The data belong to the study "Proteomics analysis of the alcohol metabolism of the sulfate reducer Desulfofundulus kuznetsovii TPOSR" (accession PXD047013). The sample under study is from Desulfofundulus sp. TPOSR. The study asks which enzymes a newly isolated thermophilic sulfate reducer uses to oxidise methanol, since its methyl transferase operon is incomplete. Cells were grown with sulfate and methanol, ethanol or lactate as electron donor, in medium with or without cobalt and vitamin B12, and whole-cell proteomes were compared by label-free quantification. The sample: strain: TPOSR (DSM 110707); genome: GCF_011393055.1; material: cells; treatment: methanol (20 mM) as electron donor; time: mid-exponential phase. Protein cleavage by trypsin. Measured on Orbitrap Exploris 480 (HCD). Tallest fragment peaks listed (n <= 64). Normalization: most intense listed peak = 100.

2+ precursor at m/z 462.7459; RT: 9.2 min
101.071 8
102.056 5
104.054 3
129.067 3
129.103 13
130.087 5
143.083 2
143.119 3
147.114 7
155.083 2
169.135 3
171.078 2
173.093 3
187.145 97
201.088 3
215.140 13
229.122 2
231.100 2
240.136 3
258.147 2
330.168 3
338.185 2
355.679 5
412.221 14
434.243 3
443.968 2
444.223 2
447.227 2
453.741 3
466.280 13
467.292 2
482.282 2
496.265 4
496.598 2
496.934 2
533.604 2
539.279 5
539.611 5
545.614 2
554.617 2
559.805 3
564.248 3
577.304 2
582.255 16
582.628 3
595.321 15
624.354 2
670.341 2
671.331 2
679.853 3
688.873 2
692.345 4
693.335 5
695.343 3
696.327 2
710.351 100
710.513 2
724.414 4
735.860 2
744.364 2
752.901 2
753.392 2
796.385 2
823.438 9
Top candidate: TLDEYRK (98%)
Modifications: none
Elemental formula: C40H65N11O14
Matched intensity: 69%
Backbone bonds with an ion: 5 of 6
Observed mass: 923.477 Da
Termini: one end was not made by the enzyme
Residues whose order the peaks leave open: Y5-R6
Peak assignments: [(102.056, "imm. E"), (129.103, "y1-H2O"), (130.087, "y1-NH3"), (147.114, "y1"), (187.145, "a2"), (215.140, "b2"), (229.122, "internal LD"), (330.168, "b3"), (355.679, "y5²⁺"), (412.221, "y6²⁺"), (453.741, "parent-H2O²⁺"), (466.280, "y3"), (564.248, "internal DEYR"), (595.321, "y4"), (692.345, "y5-H2O"), (710.351, "y5"), (823.438, "y6")]